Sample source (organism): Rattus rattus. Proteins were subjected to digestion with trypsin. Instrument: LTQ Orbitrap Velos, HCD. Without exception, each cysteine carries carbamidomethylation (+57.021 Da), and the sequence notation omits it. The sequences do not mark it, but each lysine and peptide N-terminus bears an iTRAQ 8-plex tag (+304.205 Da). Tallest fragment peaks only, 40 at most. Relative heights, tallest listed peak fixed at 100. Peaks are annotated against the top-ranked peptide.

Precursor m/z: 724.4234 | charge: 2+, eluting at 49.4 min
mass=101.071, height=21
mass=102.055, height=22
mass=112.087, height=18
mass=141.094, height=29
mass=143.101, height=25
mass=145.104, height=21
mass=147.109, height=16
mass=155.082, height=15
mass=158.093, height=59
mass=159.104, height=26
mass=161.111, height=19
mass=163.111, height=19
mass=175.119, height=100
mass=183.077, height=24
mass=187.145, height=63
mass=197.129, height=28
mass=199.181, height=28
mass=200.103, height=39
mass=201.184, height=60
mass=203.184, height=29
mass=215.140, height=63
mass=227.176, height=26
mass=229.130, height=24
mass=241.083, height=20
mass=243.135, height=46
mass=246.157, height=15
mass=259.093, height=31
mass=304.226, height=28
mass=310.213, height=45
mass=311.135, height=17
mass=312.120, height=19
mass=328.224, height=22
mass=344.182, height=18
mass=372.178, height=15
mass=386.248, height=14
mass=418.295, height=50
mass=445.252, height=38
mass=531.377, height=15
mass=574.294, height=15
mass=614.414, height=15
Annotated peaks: 175.119 [y1+], 246.157 [y2+], 445.252 [y4+], 574.294 [y5+], 418.295 [b1+], 531.377 [b2+], 158.093 [y1-NH3+], 229.130 [y2-NH3+], 614.414 [b3-H2O+], 310.213 [int(LTL-H2O)], 328.224 [int(LTL)], 344.182 [int(TLE)], 372.178 [int(LEE)], 101.071 [Q immonium], 102.055 [E immonium], 112.087 [R-NH3 immonium]
Candidate sequences: {"LLTLEEAQAR": "almost certain, 99%"}
Mods: only the fixed ones
Molecular formula: C56[13C]7H110N17[15N]O20
Calculated monoisotopic mass: 1446.8349 Da
Error: -1.8 ppm
Bonds covered: 6 of 9
Measured neutral mass: 1446.832 Da
Order not fixed by the main ion series: T3-E5, A7-Q8